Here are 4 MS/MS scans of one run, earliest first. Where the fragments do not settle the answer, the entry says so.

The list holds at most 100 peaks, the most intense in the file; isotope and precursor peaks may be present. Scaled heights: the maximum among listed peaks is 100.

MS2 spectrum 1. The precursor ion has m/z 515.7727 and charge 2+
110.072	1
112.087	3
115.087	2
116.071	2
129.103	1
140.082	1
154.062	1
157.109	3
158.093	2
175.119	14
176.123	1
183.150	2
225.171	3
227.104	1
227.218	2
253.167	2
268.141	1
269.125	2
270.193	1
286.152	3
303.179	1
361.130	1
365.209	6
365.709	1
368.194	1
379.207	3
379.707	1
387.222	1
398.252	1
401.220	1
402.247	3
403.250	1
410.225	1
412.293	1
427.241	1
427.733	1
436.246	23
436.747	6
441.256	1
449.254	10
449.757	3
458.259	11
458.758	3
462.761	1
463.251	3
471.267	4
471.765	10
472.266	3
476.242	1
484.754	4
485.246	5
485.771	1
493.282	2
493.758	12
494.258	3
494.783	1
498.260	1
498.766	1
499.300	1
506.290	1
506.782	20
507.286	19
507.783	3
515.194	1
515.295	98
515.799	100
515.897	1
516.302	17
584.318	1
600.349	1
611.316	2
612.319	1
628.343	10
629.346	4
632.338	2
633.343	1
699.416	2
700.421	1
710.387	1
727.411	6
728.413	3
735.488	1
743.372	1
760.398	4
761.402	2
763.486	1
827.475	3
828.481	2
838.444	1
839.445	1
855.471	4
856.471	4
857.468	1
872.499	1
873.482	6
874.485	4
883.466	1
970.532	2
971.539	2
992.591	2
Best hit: RLQTENNR (confidence 0.60)
Matched peaks:
m/z 112.087: R-NH3 immonium
m/z 157.109: y1-H2O
m/z 158.093: y1-NH3
m/z 175.119: y1
m/z 176.123: y1 M+1
m/z 253.167: b2-NH3
m/z 270.193: b2
m/z 398.252: b3
m/z 499.300: b4
m/z 600.349: a5
m/z 611.316: b5-NH3
m/z 612.319: b5-NH3 M+1
m/z 628.343: b5
m/z 629.346: b5 M+1

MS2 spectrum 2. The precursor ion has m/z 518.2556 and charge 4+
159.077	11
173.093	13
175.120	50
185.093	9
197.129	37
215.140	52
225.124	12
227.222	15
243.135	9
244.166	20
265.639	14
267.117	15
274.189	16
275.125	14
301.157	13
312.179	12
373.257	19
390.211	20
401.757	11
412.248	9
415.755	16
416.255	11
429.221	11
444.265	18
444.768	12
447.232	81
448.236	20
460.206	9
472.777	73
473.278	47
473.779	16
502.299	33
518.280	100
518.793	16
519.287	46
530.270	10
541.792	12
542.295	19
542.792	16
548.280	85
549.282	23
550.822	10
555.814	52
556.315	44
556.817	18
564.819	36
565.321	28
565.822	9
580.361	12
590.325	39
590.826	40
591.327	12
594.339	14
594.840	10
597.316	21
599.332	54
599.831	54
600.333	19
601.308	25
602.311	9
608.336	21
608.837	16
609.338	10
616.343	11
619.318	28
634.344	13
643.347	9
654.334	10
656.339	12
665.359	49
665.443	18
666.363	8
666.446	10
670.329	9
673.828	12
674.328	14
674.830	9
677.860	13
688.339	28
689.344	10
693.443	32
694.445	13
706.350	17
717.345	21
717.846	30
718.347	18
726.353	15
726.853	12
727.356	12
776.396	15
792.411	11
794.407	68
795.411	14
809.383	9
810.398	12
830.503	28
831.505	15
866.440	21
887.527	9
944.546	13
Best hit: unknown

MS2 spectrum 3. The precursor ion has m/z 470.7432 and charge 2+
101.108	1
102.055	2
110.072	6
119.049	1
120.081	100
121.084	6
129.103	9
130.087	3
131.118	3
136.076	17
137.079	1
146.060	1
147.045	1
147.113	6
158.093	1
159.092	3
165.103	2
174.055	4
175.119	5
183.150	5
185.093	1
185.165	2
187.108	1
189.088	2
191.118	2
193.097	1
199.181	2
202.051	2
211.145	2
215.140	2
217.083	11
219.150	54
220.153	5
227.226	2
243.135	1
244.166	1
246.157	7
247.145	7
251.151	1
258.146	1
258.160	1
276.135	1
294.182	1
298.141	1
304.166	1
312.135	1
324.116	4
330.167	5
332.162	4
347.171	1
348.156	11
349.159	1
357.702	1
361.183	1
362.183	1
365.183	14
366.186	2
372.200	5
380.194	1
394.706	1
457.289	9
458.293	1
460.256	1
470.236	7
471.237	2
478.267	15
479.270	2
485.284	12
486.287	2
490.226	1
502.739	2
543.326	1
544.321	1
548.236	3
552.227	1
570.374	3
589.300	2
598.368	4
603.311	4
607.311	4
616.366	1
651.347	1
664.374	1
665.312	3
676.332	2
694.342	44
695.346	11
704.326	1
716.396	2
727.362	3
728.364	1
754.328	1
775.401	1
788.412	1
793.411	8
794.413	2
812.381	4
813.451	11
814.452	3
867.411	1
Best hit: KFLLDC[+45.9877]R (confidence 0.50)
Matched peaks:
m/z 101.108: a1
m/z 120.081: F immonium
m/z 121.084: F immonium M+1
m/z 158.093: y1-NH3
m/z 175.119: y1
m/z 258.160: b2-H2O
m/z 324.116: y2
m/z 552.227: y4
m/z 665.312: y5
m/z 812.381: y6
Probable co-eluting peptide: RTNIIPIIEDAR, charge 3, m/z 470.94; its peaks: y2 246.157, y3 361.183, b3 372.200, b4 485.284, y4 490.226, b5 598.368, y5 603.311, y6 716.396, y7 813.451

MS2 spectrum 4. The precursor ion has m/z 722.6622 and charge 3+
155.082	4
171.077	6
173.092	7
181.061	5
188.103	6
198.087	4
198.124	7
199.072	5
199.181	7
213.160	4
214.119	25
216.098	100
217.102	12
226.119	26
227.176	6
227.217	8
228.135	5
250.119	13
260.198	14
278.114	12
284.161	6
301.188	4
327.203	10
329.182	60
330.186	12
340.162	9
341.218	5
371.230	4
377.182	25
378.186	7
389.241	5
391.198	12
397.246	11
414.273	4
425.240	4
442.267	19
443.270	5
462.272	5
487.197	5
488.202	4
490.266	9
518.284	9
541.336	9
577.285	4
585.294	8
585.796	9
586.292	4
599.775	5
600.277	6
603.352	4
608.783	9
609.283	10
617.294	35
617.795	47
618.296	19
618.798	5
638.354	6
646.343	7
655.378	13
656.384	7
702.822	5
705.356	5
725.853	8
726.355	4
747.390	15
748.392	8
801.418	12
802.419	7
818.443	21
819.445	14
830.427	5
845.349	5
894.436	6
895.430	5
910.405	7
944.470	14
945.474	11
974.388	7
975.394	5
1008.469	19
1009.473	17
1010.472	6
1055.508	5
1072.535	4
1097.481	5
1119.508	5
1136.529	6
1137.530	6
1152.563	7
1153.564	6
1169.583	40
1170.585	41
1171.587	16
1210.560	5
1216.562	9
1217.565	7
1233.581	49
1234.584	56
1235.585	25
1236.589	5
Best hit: none found
Several fragments fit a peptide of similar m/z: TNLIVNYLPQNM(ox)TQEELK, charge 3, m/z 722.04; its peaks: b2 216.098, y2 260.198, b3 329.182, y3 389.241, b4 442.267, y4 518.284, b5 541.336, y5 646.343, b6 655.378, y6 747.390, b7 818.443, y8 1008.469, y9 1136.529, y10 1233.581

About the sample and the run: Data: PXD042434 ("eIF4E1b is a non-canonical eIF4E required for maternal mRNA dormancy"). Sample source (organism): Danio rerio. Protein cleavage by trypsin. Which fragmentation method? HCD.